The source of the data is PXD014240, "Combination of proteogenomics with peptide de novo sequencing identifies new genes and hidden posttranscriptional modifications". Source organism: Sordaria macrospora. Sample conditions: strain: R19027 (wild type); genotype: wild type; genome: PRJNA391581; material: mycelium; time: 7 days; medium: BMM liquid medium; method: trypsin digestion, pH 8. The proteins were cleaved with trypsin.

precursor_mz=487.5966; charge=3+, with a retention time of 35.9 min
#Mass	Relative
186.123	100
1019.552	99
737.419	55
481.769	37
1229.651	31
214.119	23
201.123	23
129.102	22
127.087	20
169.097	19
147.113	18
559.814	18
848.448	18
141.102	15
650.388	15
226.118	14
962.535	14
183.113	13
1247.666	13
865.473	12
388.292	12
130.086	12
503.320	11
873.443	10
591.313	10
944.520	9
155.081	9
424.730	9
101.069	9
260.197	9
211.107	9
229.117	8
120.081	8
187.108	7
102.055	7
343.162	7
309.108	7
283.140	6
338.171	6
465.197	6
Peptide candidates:
#1 NVEVGPQSFDKIK (confidence 99%)
Chemical formula: C65H105N17O21 | Theoretical neutral mass: 1459.7671 Da | Precursor mass error: +0.6 ppm | Matched intensity: 88% | Bonds covered: 11 of 12 | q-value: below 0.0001 | Protein: non-specific serine/threonine protein kinase (SMACR_02481, A0A8S8ZI17) | Location: 235-247 | Taxon: Sordaria macrospora | Observed mass: 1459.768 Da
Peak annotations: [(147.113, "y1"), (260.197, "y2"), (388.292, "y3"), (503.320, "y4"), (650.388, "y5"), (737.419, "y6"), (865.473, "y7"), (962.535, "y8"), (481.769, "y8++"), (1019.552, "y9"), (559.814, "y10++"), (1247.666, "y11"), (214.119, "b2"), (343.162, "b3"), (129.102, "y1-H2O"), (130.086, "y1-NH3"), (848.448, "y7-NH3"), (424.730, "y7-NH3++"), (944.520, "y8-H2O"), (1229.651, "y11-H2O"), (186.123, "a2"), (127.087, "int GP-CO"), (155.081, "int GP"), (201.123, "int VE-CO"), (211.107, "int VE-H2O"), (226.118, "int PQ"), (229.117, "int VE"), (283.140, "int GPQ"), (101.069, "Q immonium"), (102.055, "E immonium"), (120.081, "F immonium")]